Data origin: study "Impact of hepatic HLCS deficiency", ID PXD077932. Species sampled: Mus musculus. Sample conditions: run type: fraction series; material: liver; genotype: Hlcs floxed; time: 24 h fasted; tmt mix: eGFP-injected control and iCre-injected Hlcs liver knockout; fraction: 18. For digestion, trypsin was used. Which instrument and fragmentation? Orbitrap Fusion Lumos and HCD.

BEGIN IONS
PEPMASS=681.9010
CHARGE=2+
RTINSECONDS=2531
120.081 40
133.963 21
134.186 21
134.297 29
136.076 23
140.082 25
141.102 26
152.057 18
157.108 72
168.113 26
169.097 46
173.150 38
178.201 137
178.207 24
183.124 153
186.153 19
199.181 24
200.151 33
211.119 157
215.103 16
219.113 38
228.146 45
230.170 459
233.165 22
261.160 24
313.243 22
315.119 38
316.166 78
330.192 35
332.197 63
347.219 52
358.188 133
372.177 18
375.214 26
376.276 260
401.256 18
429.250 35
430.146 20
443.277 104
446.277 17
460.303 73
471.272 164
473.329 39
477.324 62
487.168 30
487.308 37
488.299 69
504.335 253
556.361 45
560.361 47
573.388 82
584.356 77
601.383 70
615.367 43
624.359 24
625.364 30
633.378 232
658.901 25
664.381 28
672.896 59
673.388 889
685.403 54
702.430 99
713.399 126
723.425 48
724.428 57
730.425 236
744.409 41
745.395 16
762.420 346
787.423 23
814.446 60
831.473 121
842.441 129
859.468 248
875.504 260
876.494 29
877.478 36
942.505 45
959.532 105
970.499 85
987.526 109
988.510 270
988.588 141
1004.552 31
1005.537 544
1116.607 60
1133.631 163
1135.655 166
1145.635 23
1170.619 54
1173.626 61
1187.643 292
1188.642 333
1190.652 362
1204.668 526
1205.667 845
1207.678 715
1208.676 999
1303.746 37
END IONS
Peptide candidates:
  RAFLIEEQK(+229.16) (confidence 99%)
PTMs: a TMT 6/10/11-plex tag on K9; Elemental formula: C59[13C]4H104N15[15N]O17; Calculated mass: 1361.7870 Da; Error: +0.3 ppm; Bonds covered: 7 of 8; Organism: Mus musculus
Matched peaks: 120.08 is imm(F), 200.15 is a2, 211.12 is b2-NH3, 228.15 is b2, 230.17 is whole tag, 332.20 is int(AFL), 347.22 is a3, 358.19 is b3-NH3, 372.18 is int(IEE), 375.21 is b3, 376.28 is y1, 429.25 is y5-H2O++, 460.30 is a4, 471.27 is b4-NH3, 487.31 is y2-NH3, 488.30 is b4, 504.34 is y2, 573.39 is a5, 584.36 is b5-NH3, 601.38 is b5, 615.37 is y3-H2O, 633.38 is y3, 672.90 is prec-H2O++, 673.39 is prec-NH3++, 702.43 is a6, 713.40 is b6-NH3, 730.43 is b6, 744.41 is y4-H2O, 745.40 is y4-NH3, 762.42 is y4, 831.47 is a7, 842.44 is b7-NH3, 859.47 is b7, 875.50 is y5, 959.53 is a8, 970.50 is b8-NH3, 987.53 is b8, 988.59 is y6, 1135.66 is y7